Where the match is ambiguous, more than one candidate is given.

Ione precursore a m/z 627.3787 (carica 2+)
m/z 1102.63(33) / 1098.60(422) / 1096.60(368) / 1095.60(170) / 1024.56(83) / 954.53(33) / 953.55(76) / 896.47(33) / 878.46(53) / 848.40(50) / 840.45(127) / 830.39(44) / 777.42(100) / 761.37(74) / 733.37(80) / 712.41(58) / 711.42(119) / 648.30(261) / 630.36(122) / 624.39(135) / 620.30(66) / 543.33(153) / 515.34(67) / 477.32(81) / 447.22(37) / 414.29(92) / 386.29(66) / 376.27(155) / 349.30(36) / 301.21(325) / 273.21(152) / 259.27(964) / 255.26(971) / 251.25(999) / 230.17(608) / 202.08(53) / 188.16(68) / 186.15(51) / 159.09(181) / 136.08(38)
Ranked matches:
1. [+229.1629]-AIESFTK[+229.1629] (high, 99%)
PTMs: a TMT 6/10/11-plex tag on the N-terminus and a TMT 6/10/11-plex tag on K7; Chemical formula: C52[13C]8H98N10[15N]2O16; Source protein: Outer dynein arm-docking complex subunit 4 (MGAL_10B020476, A0A8B6DRX3); Protein positions: 38-44; Protein's organism: Mytilus galloprovincialis; Order not shown by the fragments: none
Matched peaks:
| m/z | ion |
|---|---|
| 230.17 | tag ion |
| 273.21 | a1 |
| 301.21 | b1 |
| 376.27 | y1 |
| 386.29 | a2 |
| 414.29 | b2 |
| 477.32 | y2 |
| 515.34 | a3 |
| 543.33 | b3 |
| 624.39 | y3 |
| 630.36 | b4 |
| 711.42 | y4 |
| 953.55 | y6 |

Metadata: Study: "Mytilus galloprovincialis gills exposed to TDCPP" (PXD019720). The sample analysed here came from Mytilus galloprovincialis. Sample details: run type: fraction series; material: gills; mixed conditions: control, solvent control (acetone) and TDCPP 10 µg/L at 7 and 28 days; extract: high pH reversed-phase peptide fraction; fraction: fraction 5. The sample was digested using trypsin. These spectra were measured on LTQ Orbitrap Elite.